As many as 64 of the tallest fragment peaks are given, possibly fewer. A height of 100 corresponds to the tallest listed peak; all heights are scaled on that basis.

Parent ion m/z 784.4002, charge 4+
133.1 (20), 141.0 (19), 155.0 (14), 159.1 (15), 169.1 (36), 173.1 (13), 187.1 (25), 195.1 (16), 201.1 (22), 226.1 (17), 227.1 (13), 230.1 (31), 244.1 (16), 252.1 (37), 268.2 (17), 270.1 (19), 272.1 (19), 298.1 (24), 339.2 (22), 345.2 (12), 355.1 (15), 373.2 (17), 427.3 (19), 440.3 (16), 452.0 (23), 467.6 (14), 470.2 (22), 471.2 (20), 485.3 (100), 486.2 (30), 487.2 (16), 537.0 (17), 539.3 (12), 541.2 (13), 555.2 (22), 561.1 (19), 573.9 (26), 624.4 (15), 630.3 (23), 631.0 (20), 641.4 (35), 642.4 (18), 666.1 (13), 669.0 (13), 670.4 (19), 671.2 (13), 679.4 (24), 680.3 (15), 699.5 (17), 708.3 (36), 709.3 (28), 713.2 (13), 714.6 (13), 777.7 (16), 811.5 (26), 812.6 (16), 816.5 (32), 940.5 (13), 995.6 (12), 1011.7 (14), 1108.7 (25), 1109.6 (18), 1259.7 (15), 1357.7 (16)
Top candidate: none found
Neutral mass: 3133.572 Da

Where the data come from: Organism of origin: Mus musculus. What were the spectra measured on? Orbitrap Fusion Lumos. Fragment tolerance: 0.5 m/z.